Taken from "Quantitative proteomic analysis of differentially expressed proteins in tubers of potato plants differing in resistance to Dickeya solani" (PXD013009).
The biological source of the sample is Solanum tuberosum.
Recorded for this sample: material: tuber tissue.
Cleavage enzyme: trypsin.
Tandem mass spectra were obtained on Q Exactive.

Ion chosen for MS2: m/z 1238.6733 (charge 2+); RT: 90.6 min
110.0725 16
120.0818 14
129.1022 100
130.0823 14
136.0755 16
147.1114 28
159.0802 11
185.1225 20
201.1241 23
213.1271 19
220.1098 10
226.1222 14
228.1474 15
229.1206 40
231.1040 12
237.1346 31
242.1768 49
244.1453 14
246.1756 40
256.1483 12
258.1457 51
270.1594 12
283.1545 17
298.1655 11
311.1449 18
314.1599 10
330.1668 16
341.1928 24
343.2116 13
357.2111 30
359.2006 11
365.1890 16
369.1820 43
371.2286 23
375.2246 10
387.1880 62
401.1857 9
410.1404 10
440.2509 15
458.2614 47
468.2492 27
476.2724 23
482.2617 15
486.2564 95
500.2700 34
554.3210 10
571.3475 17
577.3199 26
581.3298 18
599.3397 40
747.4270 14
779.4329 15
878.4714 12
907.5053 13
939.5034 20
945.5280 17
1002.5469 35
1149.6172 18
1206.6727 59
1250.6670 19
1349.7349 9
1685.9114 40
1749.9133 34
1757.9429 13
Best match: VETGVIKPGM[+15.9949]VVTFGPTGLTTEVK
Conf.: high
PTMs: oxidation on M10
Error: +1.0 ppm
Backbone bonds with an ion: 16 of 23
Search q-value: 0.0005
Order not fixed by the main ion series: V1-E2, P8-V11, P16-T17, G18-L19, E22-V23
What each peak is: {"y1-H2O": 129.1022, "b5": 486.2564, "b4": 387.1880, "parent-CH4SO^2": 1206.6727, "internal TGV": 258.1457, "y4-H2O": 458.2614, "b4-H2O": 369.1820, "b2": 229.1206, "b6": 599.3397, "y17-CH4SO": 1685.9114, "y10": 1002.5469, "y17": 1749.9133, "y3-H2O": 357.2111, "y1": 147.1114, "b5-H2O": 468.2492, "y5": 577.3199, "a2": 201.1241, "y4": 476.2724, "internal TGVI": 371.2286, "y18^2": 939.5034, "y12": 1250.6670, "b6-H2O": 581.3298, "y11": 1149.6172, "y9": 945.5280, "a6": 571.3475, "b3": 330.1668, "Imm-F": 120.0818, "y7": 747.4270, "y18-CH4SO^2": 907.5053, "y3": 375.2246, "internal PGM[+15.9949]V": 401.1857, "y13": 1349.7349}